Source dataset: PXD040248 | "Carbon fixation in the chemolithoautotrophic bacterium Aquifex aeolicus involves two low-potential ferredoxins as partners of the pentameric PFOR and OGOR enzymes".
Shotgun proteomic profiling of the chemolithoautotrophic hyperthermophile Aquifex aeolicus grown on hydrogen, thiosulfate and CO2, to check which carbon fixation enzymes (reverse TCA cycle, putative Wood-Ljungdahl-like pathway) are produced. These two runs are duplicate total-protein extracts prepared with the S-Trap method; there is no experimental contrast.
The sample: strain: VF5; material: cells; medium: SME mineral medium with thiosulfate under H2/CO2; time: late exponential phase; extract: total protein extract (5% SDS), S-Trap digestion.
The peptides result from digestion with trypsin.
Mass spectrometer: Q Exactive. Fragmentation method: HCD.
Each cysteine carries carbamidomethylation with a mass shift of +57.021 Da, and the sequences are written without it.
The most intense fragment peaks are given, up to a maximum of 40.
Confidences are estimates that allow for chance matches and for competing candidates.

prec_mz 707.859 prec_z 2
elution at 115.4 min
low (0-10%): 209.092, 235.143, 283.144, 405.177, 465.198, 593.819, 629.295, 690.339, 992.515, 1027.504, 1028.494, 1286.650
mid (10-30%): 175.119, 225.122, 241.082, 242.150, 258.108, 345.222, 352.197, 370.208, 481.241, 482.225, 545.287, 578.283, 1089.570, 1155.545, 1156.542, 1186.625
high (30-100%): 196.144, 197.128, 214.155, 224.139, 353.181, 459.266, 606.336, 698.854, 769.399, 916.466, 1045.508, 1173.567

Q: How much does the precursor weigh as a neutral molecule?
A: Mass (neutral) 1413.703 Da, computed as (m/z − 1.00728) × 2.

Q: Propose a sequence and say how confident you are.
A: QLQEFYFNAVR (prob. 0.99)

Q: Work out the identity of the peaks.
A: y1+ (175.119), a2+ (214.155), b2-H2O+ (224.139), b2-NH3+ (225.122), b2+ (242.150), internal QE (258.108), y3+ (345.222), b3-H2O+ (352.197), b3-NH3+ (353.181), b3+ (370.208), internal QEF (405.177), y4+ (459.266), b4-H2O+ (481.241), b4-NH3+ (482.225), y9-H2O++ (578.283), y5+ (606.336), b5-NH3+ (629.295), p-H2O++ (698.854), y6+ (769.399), y7+ (916.466), y8-H2O+ (1027.504), y8+ (1045.508), y9-NH3+ (1156.542), y9+ (1173.567), y10+ (1286.650)

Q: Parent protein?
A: Probable branched-chain-amino-acid aminotransferase (ilvE, O67733), residues 285 to 295.

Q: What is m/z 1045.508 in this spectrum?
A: m/z 1045.508 is y8+: the last 8 residues (EFYFNAVR), charge 1+.